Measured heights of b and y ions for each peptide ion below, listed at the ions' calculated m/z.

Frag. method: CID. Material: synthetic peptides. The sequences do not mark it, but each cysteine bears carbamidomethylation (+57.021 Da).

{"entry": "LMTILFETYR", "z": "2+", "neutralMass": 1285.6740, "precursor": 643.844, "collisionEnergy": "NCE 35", "masses": [245.1318,338.1823,346.1795,358.1741,439.2299,459.2636,471.2582,521.7820,568.2725,572.3477,587.3022,715.3409,719.4160,828.4250,848.4586,941.5091,949.5063,1042.5568,1112.5697,1173.5973], "heights": [9.19,14.29,10.40,0.95,16.32,12.49,0.91,10.15,34.52,27.56,3.13,100.00,13.46,64.06,7.34,17.80,6.95,62.84,2.30,1.34], "assignment": ["b(2)","y(2)","b(3)","y(5) 2+","y(3)","b(4)","y(7) 2+","y(8) 2+","y(4)","b(5)","y(9) 2+","y(5)","b(6)","y(6)","b(7)","y(7)","b(8)","y(8)","b(9)","y(9)"]}

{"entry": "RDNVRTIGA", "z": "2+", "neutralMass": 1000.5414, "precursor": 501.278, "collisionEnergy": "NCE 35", "masses": [147.0764,243.1270,259.1583,260.1605,272.1353,321.1775,361.2082,371.7014,386.1783,428.2434,456.7541,485.2467,517.3093,616.3777,641.3478,730.4206,742.3954,845.4476,855.4796,912.5010], "heights": [7.48,2.64,0.38,6.87,72.66,68.90,8.45,45.12,35.62,30.91,58.01,34.06,11.74,19.64,5.47,100.00,0.64,32.35,5.15,0.50], "assignment": ["y(2)","b(4) 2+","y(5) 2+","y(3)","b(2)","b(5) 2+","y(4)","b(6) 2+","b(3)","b(7) 2+","b(8) 2+","b(4)","y(5)","y(6)","b(5)","y(7)","b(6)","y(8)","b(7)","b(8)"]}

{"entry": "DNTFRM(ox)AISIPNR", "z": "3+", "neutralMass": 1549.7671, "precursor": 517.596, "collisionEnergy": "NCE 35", "masses": [175.1190,193.6110,230.0771,250.1530,289.1619,293.6690,331.1248,350.2110,386.2146,391.1685,426.6871,459.2473,478.1932,483.2291,499.2987,526.7451,537.2979,583.2872,586.3307,610.8320,631.8135,634.2944,661.3559,699.4148,718.3774,770.4519,781.3298,852.3669,917.4873,965.4509,1052.4829,1165.5670], "heights": [2.33,1.12,2.60,0.27,5.96,0.79,1.87,2.76,100.00,2.17,11.47,3.50,1.04,70.95,26.51,11.82,4.83,37.35,94.38,5.42,1.28,2.15,15.78,5.88,3.28,1.27,0.82,6.25,0.47,3.39,2.66,0.67], "assignment": ["y(1)","y(3) 2+","b(2)","y(4) 2+","y(2)","y(5) 2+","b(3)","y(6) 2+","y(3)","b(6) 2+","b(7) 2+","y(8) 2+","b(4)","b(8) 2+","y(4)","b(9) 2+","y(9) 2+","b(10) 2+","y(5)","y(10) 2+","b(11) 2+","b(5)","y(11) 2+","y(6)","y(12) 2+","y(7)","b(6)","b(7)","y(8)","b(8)","b(9)","b(10)"]}

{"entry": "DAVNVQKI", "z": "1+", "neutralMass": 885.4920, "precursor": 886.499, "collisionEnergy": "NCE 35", "masses": [260.1969,286.1397,388.2554,400.1827,487.3239,499.2511,601.3668,627.3097,700.4352,755.4046,771.4723], "heights": [4.57,7.60,24.06,45.36,16.20,100.00,49.37,41.31,23.97,12.56,77.93], "assignment": ["y(2)","b(3)","y(3)","b(4)","y(4)","b(5)","y(5)","b(6)","y(6)","b(7)","y(7)"]}

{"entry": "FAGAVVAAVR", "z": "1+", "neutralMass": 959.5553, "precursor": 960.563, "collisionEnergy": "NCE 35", "masses": [274.1874,276.1343,345.2245,347.1714,416.2616,446.2398,515.3300,545.3082,614.3984,616.3453,685.4355,687.3824,742.4570,786.4509,813.4941], "heights": [1.05,1.96,7.42,24.67,18.85,66.70,11.30,36.69,7.93,66.70,9.23,100.00,33.54,32.71,12.60], "assignment": ["y(2)","b(3)","y(3)","b(4)","y(4)","b(5)","y(5)","b(6)","y(6)","b(7)","y(7)","b(8)","y(8)","b(9)","y(9)"]}

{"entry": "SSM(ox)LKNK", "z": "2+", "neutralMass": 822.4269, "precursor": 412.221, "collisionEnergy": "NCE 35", "masses": [147.1128,175.0713,261.1557,282.1465,322.1067,325.1887,339.1680,368.7047,389.2507,435.1908,502.3347,563.2858,649.3702,677.3287,736.4022], "heights": [62.65,38.09,58.94,9.54,64.16,96.44,13.18,82.96,77.29,27.54,65.53,42.19,51.27,100.00,4.25], "assignment": ["y(1)","b(2)","y(2)","b(5) 2+","b(3)","y(5) 2+","b(6) 2+","y(6) 2+","y(3)","b(4)","y(4)","b(5)","y(5)","b(6)","y(6)"]}

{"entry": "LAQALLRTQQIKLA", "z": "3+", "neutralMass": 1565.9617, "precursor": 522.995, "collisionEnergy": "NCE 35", "masses": [166.1206,185.1284,203.1390,222.6627,286.6920,313.1870,331.2340,350.7213,383.7503,384.2242,401.2451,434.2742,444.3181,479.2956,497.3082,498.3035,535.8376,562.3328,572.3766,592.3797,610.3923,618.8748,627.8983,691.9276,700.4352,727.4461,739.4643,766.4934,801.4828,867.5411,957.5840,995.5997,1070.6681,1123.6582,1183.7521,1236.7423,1364.8373], "heights": [0.10,10.53,3.09,0.03,0.42,14.07,4.07,0.52,19.08,19.08,1.70,4.95,5.51,46.97,18.87,10.52,75.88,9.04,9.39,42.24,11.20,11.49,86.38,100.00,2.05,21.17,21.73,1.71,7.40,0.64,0.10,0.70,0.09,0.56,0.05,0.89,0.02], "assignment": ["y(3) 2+","b(2)","y(2)","y(4) 2+","y(5) 2+","b(3)","y(3)","y(6) 2+","b(7) 2+","b(4)","y(7) 2+","b(8) 2+","y(4)","y(8) 2+","b(5)","b(9) 2+","y(9) 2+","b(10) 2+","y(5)","y(10) 2+","b(6)","b(11) 2+","y(11) 2+","y(12) 2+","y(6)","y(13) 2+","b(13) 2+","b(7)","y(7)","b(8)","y(8)","b(9)","y(9)","b(10)","y(10)","b(11)","b(12)"]}

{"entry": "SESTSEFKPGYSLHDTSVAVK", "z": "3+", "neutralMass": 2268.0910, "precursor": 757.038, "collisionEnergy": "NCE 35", "masses": [217.0819,246.1812,252.1630,302.6869,304.1139,317.2183,360.2003,405.1616,416.2867,428.7298,448.7034,485.2718,492.1936,497.2298,503.3188,528.7878,604.3665,607.2722,610.3195,621.2362,638.8303,650.7882,687.3566,707.3303,719.3934,751.4041,768.3046,775.8597,856.4523,883.8970,896.3996,969.5364,976.9473,993.4524,1027.0155,1050.4739,1056.5684,1091.5367,1213.5371,1219.6317,1276.6532,1300.5692,1373.7059,1413.6532,1501.8009,1550.7122,1648.8694,1665.7391,1853.8188], "heights": [2.70,1.56,0.15,0.13,2.58,2.78,0.39,2.42,0.89,15.28,0.29,3.87,1.35,0.24,2.35,5.08,14.26,0.36,2.23,2.99,1.82,3.53,71.92,1.27,26.39,0.18,3.46,6.20,29.91,3.13,5.43,6.75,9.80,0.50,100.00,0.72,5.36,0.90,2.31,0.86,1.35,2.81,16.36,7.35,0.25,0.34,0.09,0.16,0.08], "assignment": ["b(2)","y(2)","y(5) 2+","y(6) 2+","b(3)","y(3)","y(7) 2+","b(4)","y(4)","y(8) 2+","b(8) 2+","y(9) 2+","b(5)","b(9) 2+","y(5)","y(10) 2+","y(6)","b(11) 2+","y(11) 2+","b(6)","y(12) 2+","b(12) 2+","y(13) 2+","b(13) 2+","y(7)","y(14) 2+","b(7)","b(14) 2+","y(8)","b(16) 2+","b(8)","y(9)","b(18) 2+","b(9)","y(19) 2+","b(10)","y(10)","y(20) 2+","b(11)","y(11)","y(12)","b(12)","y(13)","b(13)","y(14)","b(14)","y(15)","b(15)","b(17)"]}